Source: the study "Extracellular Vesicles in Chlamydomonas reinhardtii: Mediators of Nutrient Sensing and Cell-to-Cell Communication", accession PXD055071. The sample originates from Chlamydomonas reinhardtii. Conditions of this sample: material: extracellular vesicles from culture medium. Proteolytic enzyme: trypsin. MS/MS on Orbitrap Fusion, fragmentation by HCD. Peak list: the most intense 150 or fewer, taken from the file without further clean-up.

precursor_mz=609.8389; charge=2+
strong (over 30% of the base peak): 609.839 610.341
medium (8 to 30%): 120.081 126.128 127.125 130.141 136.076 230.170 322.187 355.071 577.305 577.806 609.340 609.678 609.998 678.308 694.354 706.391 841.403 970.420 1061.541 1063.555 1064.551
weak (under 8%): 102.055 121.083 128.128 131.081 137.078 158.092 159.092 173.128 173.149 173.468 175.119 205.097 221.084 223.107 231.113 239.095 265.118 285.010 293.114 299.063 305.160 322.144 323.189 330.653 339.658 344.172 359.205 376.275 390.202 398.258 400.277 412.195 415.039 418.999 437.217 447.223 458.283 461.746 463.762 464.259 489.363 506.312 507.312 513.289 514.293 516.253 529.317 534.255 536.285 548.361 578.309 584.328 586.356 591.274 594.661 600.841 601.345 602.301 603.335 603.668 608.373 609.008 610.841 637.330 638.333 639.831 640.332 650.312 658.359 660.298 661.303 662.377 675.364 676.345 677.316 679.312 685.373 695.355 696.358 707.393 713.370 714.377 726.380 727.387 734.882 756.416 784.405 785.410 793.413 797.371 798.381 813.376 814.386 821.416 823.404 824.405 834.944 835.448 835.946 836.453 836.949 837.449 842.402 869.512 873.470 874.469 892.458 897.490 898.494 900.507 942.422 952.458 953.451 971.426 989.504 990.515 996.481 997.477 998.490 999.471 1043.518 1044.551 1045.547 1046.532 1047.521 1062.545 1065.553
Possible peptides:
* [+229.1629]-PADAEALFR, 0.99
Mods: a TMT 6/10/11-plex tag on the N-terminus; Mass error: +2.1 ppm; Matched intensity: 46%; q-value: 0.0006; Protein match: AAA+ ATPase domain-containing protein (CHLRE_17g747247v5, A0A2K3CS49); Protein's organism: Chlamydomonas reinhardtii; Order not fixed by the main ion series: none
Matched peaks: 609.839 parent(2+); 610.341 parent(2+) M+1; 127.125 reporter ion; 130.141 reporter ion; 322.187 y(2); 120.081 imm. F; 706.391 y(6); 126.128 reporter ion; 230.170 intact tag; 175.119 y(1); 513.289 b(3); 784.405 b(6); 897.490 b(7); 713.370 b(5); 305.160 y(2)-NH3; 506.312 y(4); 1044.551 b(8); 707.393 y(6) M+1; 785.410 b(6) M+1; 898.494 b(7) M+1; 102.055 imm. E; 892.458 y(8); 610.841 parent(2+) M+2; 507.312 y(4) M+1; 584.328 b(4); 714.377 b(5) M+1; 1045.547 b(8) M+1; 323.189 y(2) M+1; 128.128 reporter ion; 514.293 b(3) M+1; 821.416 y(7); 685.373 a(5); 158.092 y(1)-NH3; 756.416 a(6); 600.841 parent-H2O(2+); 601.345 parent-H2O(2+) M+1; 398.258 b(2); 121.083 imm. F M+1